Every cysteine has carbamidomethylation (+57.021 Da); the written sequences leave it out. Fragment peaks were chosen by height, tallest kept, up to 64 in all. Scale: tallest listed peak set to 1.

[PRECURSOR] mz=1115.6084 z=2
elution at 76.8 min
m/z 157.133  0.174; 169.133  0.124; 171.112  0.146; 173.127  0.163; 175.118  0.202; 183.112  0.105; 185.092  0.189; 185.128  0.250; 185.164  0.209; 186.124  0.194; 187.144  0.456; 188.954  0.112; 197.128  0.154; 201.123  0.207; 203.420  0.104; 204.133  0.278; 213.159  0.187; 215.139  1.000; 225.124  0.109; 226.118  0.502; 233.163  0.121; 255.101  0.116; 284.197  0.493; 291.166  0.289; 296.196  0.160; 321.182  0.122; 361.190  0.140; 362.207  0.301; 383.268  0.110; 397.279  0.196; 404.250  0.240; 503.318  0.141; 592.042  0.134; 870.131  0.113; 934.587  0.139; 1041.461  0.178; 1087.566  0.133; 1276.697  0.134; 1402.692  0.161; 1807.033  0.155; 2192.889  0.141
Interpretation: TIFLPQHTDADYILVVLSGK (0.90)
Modified residues: none | Monoisotopic mass: 2229.2045 Da | Mass error: -1.0 ppm | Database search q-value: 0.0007 | Observed mass: 2229.202 Da | Residues the ladder does not order: T1-I2, L4-V15, G19-K20
Explained peaks:
186.12: y2-H2O+
187.14: a2+
197.13: b2-H2O+
204.13: y2+
215.14: b2+
291.17: y3+
362.21: b3+
404.25: y4+
503.32: y5+

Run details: Digested with trypsin. MS2 fragmentation method: HCD.